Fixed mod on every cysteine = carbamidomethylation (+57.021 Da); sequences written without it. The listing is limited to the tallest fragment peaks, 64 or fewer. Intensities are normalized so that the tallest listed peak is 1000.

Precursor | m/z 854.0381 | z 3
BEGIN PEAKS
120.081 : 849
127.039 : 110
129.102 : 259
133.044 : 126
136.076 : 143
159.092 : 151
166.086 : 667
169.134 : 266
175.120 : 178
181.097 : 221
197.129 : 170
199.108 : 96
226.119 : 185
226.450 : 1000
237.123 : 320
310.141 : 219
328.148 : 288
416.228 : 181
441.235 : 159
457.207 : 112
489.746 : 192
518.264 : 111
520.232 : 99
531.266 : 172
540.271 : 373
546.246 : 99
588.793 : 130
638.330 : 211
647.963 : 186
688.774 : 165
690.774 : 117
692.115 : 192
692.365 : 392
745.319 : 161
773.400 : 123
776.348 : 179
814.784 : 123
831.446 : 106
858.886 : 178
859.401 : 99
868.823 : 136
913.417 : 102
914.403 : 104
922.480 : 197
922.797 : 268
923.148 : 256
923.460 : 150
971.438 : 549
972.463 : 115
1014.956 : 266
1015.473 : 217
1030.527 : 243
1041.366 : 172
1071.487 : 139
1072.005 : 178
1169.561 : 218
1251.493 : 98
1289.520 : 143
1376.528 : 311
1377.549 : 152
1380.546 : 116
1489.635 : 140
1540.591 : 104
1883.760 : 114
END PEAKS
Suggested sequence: DKCPCCYGPLECPVFPTELAF
Match confidence: 0.90
Mods: only the fixed ones
Molecular formula: C113H166N26O34S4
Theoretical neutral mass: 2559.0943 Da
Error: -0.7 ppm
Bonds covered: 7 of 20
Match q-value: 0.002
Protein match: Collagen alpha-3(VI) chain (COL6A3, P12111)
Position in protein: 2385-2405
Taxon: Homo sapiens
Stretches of unproven order: D1-G8, P9-L10, P13-F15, P16-L19
Ion assignments: y1 = 166.086, y2 = 237.123, b8 = 1041.366, b10 = 1251.493, b11 = 1380.546, b11^2 = 690.774, b12 = 1540.591, b15 = 1883.760, b2-H2O = 226.119, internal PTE-H2O = 310.141, internal PTE = 328.148, internal PTEL = 441.235, immonium F = 120.081, immonium C(cam) = 133.044, immonium Y = 136.076

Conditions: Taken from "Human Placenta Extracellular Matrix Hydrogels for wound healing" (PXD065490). This one is from Homo sapiens. Proteins were proteolysed with trypsin. The instrument in this experiment was Orbitrap Exploris 480.